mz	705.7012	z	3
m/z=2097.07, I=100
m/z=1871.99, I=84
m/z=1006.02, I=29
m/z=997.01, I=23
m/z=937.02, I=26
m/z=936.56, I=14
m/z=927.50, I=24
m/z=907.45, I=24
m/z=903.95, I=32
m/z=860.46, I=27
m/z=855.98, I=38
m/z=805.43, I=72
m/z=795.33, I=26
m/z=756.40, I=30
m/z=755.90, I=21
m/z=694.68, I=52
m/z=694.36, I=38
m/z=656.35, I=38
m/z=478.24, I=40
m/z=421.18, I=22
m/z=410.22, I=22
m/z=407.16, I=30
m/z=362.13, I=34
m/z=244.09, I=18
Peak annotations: [(755.90, "y13^2"), (805.43, "y14^2"), (1871.99, "y16"), (244.09, "b2"), (407.16, "b3"), (927.50, "y16-H2O^2"), (756.40, "y13^2+i")]
Plausible peptides:
#1 NEYVVLSAHYDHIGIEKK - 60%
Observed mass: 2114.082 Da

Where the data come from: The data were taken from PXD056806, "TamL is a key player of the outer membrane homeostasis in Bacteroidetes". Material from Flavobacterium johnsoniae was analysed. Conditions of this sample: medium: CYE medium. Digestion was done with trypsin. Analysis was carried out on timsTOF Pro.